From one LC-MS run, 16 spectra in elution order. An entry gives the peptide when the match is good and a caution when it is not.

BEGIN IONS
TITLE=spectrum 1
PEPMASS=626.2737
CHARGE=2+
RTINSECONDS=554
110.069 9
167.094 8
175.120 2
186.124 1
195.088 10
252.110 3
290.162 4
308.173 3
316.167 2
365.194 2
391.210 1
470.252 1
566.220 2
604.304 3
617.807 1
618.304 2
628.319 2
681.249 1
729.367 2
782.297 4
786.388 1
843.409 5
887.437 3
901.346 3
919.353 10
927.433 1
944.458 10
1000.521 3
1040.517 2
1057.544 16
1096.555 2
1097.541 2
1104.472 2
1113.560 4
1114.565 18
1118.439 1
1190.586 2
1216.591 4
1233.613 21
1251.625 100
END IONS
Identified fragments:
  175.120 y(1) +R
  566.220 y(4) +AC[Carbamidomethyl]C[Carbamidomethyl]
  681.249 y(5) +D
  782.297 y(6) +T
  919.353 y(7) +H
  1104.472 y(8) +K[Carbamidomethyl]
  470.252 b(3) +FK[Carbamidomethyl]H
  901.346 y(7)-H2O
  316.167 b(2)-NH3
Candidate sequences: {"FK[Carbamidomethyl]HTDAC[Carbamidomethyl]C[Carbamidomethyl]R": "35%", "[Carbamidomethyl]-FKHTDAC[Carbamidomethyl]C[Carbamidomethyl]R": "5%"}
Same sequence; the site is what is uncertain.

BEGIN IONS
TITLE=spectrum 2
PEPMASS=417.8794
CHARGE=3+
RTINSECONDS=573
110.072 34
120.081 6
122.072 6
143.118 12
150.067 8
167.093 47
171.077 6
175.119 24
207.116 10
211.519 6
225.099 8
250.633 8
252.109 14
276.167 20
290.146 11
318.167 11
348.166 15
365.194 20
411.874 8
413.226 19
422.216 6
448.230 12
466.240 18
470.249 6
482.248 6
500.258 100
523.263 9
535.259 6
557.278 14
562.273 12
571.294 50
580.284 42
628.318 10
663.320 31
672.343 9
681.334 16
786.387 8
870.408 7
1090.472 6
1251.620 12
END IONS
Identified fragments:
  175.119 y(1) +R
  276.167 y(2) +T
  413.226 y(3) +H
  207.116 y(3)++
  500.258 y(4) +S
  250.633 y(4)++
  571.294 y(5) +A
  672.343 y(6) +T
  786.387 y(7) +N
  252.109 b(2) +[Carbamidomethyl]-HG
  365.194 b(3) +L
  466.240 b(4) +T
  580.284 b(5) +N
  681.334 b(6) +T
  482.248 y(4)-H2O
  870.408 y(8)-NH3
  448.230 b(4)-H2O
  562.273 b(5)-H2O
  663.320 b(6)-H2O
  167.093 a(1)
  411.874 precursor-H2O+++
  1251.620 precursor
  225.099 int SH
  110.072 immonium H
Candidate sequences: {"[Carbamidomethyl]-HGLTNTASHTR": "70%"}

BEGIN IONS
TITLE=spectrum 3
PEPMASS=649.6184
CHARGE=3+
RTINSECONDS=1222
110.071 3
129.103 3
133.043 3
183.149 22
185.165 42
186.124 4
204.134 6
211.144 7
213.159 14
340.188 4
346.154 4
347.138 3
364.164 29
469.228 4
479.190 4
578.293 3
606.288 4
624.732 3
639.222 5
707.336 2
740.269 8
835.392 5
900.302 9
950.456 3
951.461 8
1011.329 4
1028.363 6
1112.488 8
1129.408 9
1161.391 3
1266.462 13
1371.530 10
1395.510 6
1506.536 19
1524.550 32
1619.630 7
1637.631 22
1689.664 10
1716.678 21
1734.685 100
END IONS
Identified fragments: -
Candidate sequences: unassigned

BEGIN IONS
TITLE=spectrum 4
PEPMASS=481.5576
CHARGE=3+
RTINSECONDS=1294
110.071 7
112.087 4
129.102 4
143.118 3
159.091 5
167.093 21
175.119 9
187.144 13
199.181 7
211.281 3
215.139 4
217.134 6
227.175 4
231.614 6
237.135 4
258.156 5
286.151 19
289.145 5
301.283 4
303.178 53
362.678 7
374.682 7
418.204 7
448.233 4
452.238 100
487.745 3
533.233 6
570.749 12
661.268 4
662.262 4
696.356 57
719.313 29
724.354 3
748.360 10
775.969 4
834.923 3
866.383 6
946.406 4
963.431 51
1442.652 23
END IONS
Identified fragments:
  175.119 y(1) +R
  303.178 y(2) +Q
  418.204 y(3) +D
  533.233 y(4) +D
  719.313 y(5) +W
  866.383 y(6) +F
  963.431 y(7) +P
  289.145 b(4)++
  724.354 b(5) +F
  362.678 b(5)++
  570.749 b(8)++ +WDD
  286.151 y(2)-NH3
  946.406 y(7)-NH3
  231.614 b(3)-H2O++
  452.238 a(3)
  696.356 a(5)
  1442.652 precursor
  110.071 immonium H
  112.087 immonium R-NH3
  159.091 immonium W
Candidate sequences: {"[Carbamidomethyl]-REHPFWDDQR": "40%", "REH[Carbamidomethyl]PFWDDQR": "20%", "RE[Carbamidomethyl]HPFWDDQR": "15%"}
Same sequence; the site is what is uncertain.

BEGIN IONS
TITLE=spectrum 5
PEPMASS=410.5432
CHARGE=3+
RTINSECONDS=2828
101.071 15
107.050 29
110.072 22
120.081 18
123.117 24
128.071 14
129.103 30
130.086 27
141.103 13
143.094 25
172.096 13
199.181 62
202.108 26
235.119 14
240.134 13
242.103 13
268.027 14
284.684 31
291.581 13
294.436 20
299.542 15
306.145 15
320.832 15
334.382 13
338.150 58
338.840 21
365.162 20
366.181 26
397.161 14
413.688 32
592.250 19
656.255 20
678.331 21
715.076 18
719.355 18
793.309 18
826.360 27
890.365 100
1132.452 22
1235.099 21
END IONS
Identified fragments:
  656.255 y(4)
  793.309 y(5) +H
  397.161 y(5)++
  890.365 y(6) +P
  129.103 y(1)-H2O
  130.086 y(1)-NH3
  199.181 a(2)
  110.072 immonium H
Candidate sequences: {"IIIPHMC[Carbamidomethyl]W[Dioxidation]K": "25%", "IIIPHM[Dioxidation]C[Carbamidomethyl]WK": "15%"}
Same sequence; the site is what is uncertain.

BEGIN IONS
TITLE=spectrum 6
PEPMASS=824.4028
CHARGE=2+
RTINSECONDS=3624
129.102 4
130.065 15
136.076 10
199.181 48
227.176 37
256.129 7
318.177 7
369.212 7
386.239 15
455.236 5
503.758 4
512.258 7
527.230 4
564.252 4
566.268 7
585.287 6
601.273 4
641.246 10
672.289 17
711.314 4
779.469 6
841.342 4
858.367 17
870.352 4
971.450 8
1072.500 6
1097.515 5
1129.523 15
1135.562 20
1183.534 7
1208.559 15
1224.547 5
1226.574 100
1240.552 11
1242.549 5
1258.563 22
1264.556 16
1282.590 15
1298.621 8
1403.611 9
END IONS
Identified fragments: -
Candidate sequences: unknown

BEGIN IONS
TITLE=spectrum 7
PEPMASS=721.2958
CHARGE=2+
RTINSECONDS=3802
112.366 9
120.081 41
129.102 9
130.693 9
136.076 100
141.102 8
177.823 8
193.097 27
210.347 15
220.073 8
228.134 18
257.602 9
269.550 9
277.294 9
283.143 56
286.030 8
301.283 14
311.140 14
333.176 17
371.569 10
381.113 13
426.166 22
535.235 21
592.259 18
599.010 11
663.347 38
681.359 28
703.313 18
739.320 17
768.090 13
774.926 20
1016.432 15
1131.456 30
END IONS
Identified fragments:
  333.176 y(2) +E[Carbamidomethyl]K
  535.235 y(4) +SD
  592.259 y(5) +G
  739.320 y(6) +F
  1016.432 y(8) +YN
  1131.456 y(9) +D
  311.140 b(2) +YF
  426.166 b(3) +D
  129.102 y(1)-H2O
  283.143 a(2)
  120.081 immonium F
  136.076 immonium Y
Candidate sequences: {"YFDYNFGSDE[Carbamidomethyl]K": "40%"}

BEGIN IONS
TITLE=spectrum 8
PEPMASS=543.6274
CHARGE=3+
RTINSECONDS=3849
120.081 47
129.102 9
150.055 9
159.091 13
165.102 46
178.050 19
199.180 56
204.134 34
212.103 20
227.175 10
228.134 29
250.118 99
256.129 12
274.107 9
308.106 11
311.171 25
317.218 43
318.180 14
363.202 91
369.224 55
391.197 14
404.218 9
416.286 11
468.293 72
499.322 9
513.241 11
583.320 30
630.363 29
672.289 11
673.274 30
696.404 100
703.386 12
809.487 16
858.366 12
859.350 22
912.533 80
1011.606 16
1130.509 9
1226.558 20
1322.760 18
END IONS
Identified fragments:
  630.363 y(5)
  912.533 y(7) +PK[Carbamidomethyl]
  1011.606 y(8) +V
  308.106 b(2) +FC[Carbamidomethyl]
  129.102 y(1)-H2O
  120.081 immonium F
Candidate sequences: {"FC[Carbamidomethyl]PNVVPK[Carbamidomethyl]PLC[Carbamidomethyl]IK": "25%", "FC[Carbamidomethyl]PNVVPKPLC[Carbamidomethyl]IK[Carbamidomethyl]": "15%"}
Same sequence; the site is what is uncertain.

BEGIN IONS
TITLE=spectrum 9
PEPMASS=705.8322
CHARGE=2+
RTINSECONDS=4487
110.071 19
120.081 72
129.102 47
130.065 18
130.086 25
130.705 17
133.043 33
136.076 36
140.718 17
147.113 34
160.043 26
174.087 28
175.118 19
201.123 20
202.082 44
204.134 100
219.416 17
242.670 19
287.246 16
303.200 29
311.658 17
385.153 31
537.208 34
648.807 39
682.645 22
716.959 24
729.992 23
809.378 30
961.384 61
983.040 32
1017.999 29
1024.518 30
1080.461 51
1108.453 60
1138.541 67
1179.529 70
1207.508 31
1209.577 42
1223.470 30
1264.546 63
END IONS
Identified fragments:
  147.113 y(1) +K
  204.134 y(2) +G
  303.200 y(3) +V
  1138.541 y(10)
  1209.577 y(11) +A
  648.807 y(12)++ +S
  202.082 b(2) +NS
  961.384 b(9)
  1108.453 b(10) +F
  1207.508 b(11) +V
  1264.546 b(12) +G
  129.102 y(1)-H2O
  130.086 y(1)-NH3
  174.087 a(2)
  1080.461 a(10)
  1179.529 a(11)
  201.123 int IS
  120.081 immonium F
  136.076 immonium Y
Candidate sequences: {"NSADTISSYFVGK + a sodium ion in place of a proton (+21.982 Da) (site open)": "90%"}

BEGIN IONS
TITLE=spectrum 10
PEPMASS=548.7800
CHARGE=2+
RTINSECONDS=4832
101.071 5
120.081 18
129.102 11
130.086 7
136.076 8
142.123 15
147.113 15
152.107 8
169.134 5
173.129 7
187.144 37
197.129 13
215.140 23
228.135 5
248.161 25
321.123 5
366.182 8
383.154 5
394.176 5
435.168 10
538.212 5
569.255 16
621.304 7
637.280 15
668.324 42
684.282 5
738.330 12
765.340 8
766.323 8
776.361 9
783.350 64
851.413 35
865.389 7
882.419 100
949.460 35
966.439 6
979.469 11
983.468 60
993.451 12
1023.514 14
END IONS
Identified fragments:
  383.154 y(3) +D[Cation:Na]QV
  569.255 y(5) +SV
  668.324 y(6) +V
  783.350 y(7) +D
  882.419 y(8) +V
  983.468 y(9) +T
  215.140 b(2) +LT
  851.413 b(8)
  979.469 b(9) +Q
  228.135 y(2)-H2O
  765.340 y(7)-H2O
  766.323 y(7)-NH3
  865.389 y(8)-NH3
  966.439 y(9)-NH3
  197.129 b(2)-H2O
  187.144 a(2)
  101.071 immonium Q
Candidate sequences: {"LTVDVSVDQV, carrying a sodium ion in place of a proton (+21.982 Da) at an undetermined site": "90%"}
From protein: Hyaluronidase (Q08169); Location: 373-382; Taxon: Apis mellifera

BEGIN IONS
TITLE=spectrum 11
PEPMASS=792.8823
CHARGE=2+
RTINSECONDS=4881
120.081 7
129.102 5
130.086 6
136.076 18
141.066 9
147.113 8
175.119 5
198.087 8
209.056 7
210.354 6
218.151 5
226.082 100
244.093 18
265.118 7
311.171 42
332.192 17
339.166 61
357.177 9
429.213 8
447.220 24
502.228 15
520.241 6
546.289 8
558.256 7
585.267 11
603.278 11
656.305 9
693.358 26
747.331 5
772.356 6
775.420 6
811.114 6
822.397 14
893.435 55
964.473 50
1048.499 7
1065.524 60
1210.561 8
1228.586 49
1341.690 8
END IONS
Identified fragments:
  147.113 y(1) +K
  218.151 y(2) +A
  332.192 y(3) +N
  447.220 y(4) +D
  546.289 y(5) +V
  693.358 y(6) +F
  822.397 y(7) +E
  893.435 y(8) +A
  964.473 y(9) +A
  1065.524 y(10) +T
  1228.586 y(11) +Y
  244.093 b(2) +E[Carbamidomethyl]G
  357.177 b(3) +L
  520.241 b(4) +Y
  129.102 y(1)-H2O
  130.086 y(1)-NH3
  429.213 y(4)-H2O
  1048.499 y(10)-NH3
  226.082 b(2)-H2O
  339.166 b(3)-H2O
  502.228 b(4)-H2O
  603.278 b(5)-H2O
  265.118 int YT
  120.081 immonium F
  136.076 immonium Y
Candidate sequences: {"E[Carbamidomethyl]GLYTAAEFVDNAK": "65%"}

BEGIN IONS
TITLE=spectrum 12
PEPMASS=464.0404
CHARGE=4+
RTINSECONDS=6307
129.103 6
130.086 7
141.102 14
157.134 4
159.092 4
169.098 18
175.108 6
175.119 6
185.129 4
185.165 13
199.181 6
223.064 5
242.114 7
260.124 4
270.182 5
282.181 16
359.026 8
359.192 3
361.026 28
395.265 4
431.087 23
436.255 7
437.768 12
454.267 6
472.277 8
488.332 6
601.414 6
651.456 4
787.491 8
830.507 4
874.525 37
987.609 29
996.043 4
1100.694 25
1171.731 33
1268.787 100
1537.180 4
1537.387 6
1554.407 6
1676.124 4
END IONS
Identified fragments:
  488.332 y(3) +K[Carbamidomethyl]RK
  601.414 y(4) +I
  787.491 y(5) +W
  874.525 y(6) +S
  437.768 y(6)++
  987.609 y(7) +I
  1100.694 y(8) +L
  1171.731 y(9) +A
  1268.787 y(10) +P
  472.277 b(5)
  129.103 y(1)-H2O
  130.086 y(1)-NH3
  454.267 b(5)-H2O
  185.165 a(2)
  141.102 int PA-CO
  157.134 int AL-CO
  169.098 int PA
  185.129 int AL
  242.114 int TTG-H2O
  260.124 int TTG
  282.181 int LPA
  395.265 int LPAL
  159.092 immonium W
Candidate sequences: {"VLTTGLPALISWIK[Carbamidomethyl]RK": "70%"}

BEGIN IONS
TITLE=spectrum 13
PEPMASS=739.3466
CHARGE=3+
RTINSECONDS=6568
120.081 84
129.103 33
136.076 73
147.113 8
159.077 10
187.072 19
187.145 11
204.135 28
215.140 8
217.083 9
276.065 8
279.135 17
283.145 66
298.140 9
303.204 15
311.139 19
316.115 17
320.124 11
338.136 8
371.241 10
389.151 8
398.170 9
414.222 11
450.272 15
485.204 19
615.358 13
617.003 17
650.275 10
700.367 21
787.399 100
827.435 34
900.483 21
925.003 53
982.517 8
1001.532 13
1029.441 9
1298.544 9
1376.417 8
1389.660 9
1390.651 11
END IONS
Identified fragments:
  147.113 y(1) +K
  204.135 y(2) +G
  303.204 y(3) +V
  450.272 y(4) +F
  700.367 y(6) +SY
  787.399 y(7) +S
  900.483 y(8) +I
  1001.532 y(9) +T
  1389.660 y(13)
  311.139 b(2) +FY
  1029.441 b(8)
  129.103 y(1)-H2O
  1298.544 b(11)-H2O
  283.145 a(2)
  398.170 a(3)
  159.077 int SA
  187.072 int AD
  187.145 int TI-CO
  215.140 int TI
  217.083 int DT
  276.065 int DC[Carbamidomethyl]
  320.124 int SSY-H2O
  338.136 int SSY
  389.151 int DC[Carbamidomethyl]L
  485.204 int SSYF
  120.081 immonium F
  136.076 immonium Y
Candidate sequences: {"FYDC[Carbamidomethyl]LKN[Deamidated]SADTISSYFVGK": "90%"}
Order taken from the database: F1-Y2, D3-K6, N7-S8, A9-D10, S14-Y15

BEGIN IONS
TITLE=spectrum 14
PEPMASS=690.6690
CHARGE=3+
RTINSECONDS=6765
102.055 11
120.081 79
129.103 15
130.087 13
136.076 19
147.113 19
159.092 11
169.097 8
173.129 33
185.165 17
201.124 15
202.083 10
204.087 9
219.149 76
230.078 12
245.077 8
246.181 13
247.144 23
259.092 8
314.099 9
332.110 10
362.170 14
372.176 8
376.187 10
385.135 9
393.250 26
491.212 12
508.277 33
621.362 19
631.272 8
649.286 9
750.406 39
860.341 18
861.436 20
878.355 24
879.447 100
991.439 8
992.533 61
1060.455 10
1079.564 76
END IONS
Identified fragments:
  147.113 y(1) +K
  246.181 y(2) +V
  393.250 y(3) +F
  508.277 y(4) +D
  621.362 y(5) +L
  750.406 y(6) +E
  879.447 y(7) +E
  992.533 y(8) +I
  1079.564 y(9) +S
  247.144 b(2) +FV
  362.170 b(3) +D
  491.212 b(4) +E
  649.286 b(6) +SA
  878.355 b(8) +NN[Deamidated]
  991.439 b(9) +L
  129.103 y(1)-H2O
  130.087 y(1)-NH3
  861.436 y(7)-H2O
  631.272 b(6)-H2O
  860.341 b(8)-H2O
  1060.455 b(10)-H2O
  219.149 a(2)
  173.129 int LS-CO
  201.124 int LS
  202.083 int NN[Deamidated]-CO
  230.078 int NN[Deamidated]
  245.077 int DE
  259.092 int EE
  314.099 int DES-H2O
  332.110 int DES
  372.176 int IEE
  376.187 int LDF
  102.055 immonium E
  120.081 immonium F
Candidate sequences: {"FVDESANN[Deamidated]LSIEELDFVK": "60%", "FVDESAN[Deamidated]NLSIEELDFVK": "40%"}
Same sequence; the site is what is uncertain.

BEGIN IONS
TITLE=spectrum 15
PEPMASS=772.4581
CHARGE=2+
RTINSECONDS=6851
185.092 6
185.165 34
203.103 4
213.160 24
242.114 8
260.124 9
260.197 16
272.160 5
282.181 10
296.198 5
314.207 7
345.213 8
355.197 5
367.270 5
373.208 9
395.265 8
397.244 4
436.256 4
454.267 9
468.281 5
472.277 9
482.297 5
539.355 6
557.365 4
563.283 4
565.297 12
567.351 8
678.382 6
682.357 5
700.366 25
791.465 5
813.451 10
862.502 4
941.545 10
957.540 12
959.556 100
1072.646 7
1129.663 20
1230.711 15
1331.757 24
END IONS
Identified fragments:
  260.197 y(2) +IK
  565.297 y(4) +SW[Dioxidation]
  678.382 y(5) +I
  791.465 y(6) +L
  862.502 y(7) +A
  959.556 y(8) +P
  1072.646 y(9) +L
  1129.663 y(10) +G
  1230.711 y(11) +T
  1331.757 y(12) +T
  213.160 b(2) +VL
  314.207 b(3) +T
  472.277 b(5) +TG
  941.545 y(8)-H2O
  296.198 b(3)-H2O
  397.244 b(4)-H2O
  454.267 b(5)-H2O
  567.351 b(6)-H2O
  185.165 a(2)
  185.092 int TT-H2O
  203.103 int TT
  242.114 int TTG-H2O
  260.124 int TTG
  272.160 int TGL
  282.181 int LPA
  373.208 int LTTG
  395.265 int LPAL
  482.297 int PALIS
  700.366 int PALISW[Dioxidation]
Candidate sequences: {"VLTTGLPALISW[Dioxidation]IK": "90%"}
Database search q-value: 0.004; From protein: Melittin (MELT, P01501); Location: 51-64; Taxon: Apis mellifera; Order taken from the database: V1-L2, S11-W12, I13-K14

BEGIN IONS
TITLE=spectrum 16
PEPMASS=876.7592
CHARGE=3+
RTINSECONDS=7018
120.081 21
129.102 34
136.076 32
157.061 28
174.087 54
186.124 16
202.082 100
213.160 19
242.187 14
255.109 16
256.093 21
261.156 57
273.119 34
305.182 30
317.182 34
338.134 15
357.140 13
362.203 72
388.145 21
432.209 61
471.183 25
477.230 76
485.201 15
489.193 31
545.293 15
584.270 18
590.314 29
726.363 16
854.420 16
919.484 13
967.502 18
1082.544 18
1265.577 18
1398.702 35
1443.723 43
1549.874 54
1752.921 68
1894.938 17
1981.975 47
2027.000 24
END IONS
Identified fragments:
  1443.723 y(11)
  2027.000 y(16)
  202.082 b(2) +NS
  273.119 b(3) +A
  388.145 b(4) +D
  489.193 b(5) +T
  255.109 b(3)-H2O
  256.093 b(3)-NH3
  471.183 b(5)-H2O
  584.270 b(6)-H2O
  174.087 a(2)
  338.134 int SSY
  485.201 int SSYF
  120.081 immonium F
  136.076 immonium Y
Candidate sequences: {"NSADTISSYFVGKMYFNLIDTK[Glutaryl]": "25%", "NSADTISSYFVGK[Glutaryl]MYFNLIDTK": "5%"}
Same sequence; the site is what is uncertain.

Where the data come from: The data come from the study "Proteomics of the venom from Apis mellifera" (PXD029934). Sample species: Apis mellifera. Crude venom squeezed from glands and reservoirs into water; reduced, alkylated, trypsin-digested, desalted on C18; nano-LC on Acclaim PepMap C18 (123 min gradient) with Q Exactive HF-X, label-free data-dependent acquisition. Sample details: material: crude venom. The sample was digested using trypsin. Spectra were acquired on Q Exactive HF-X.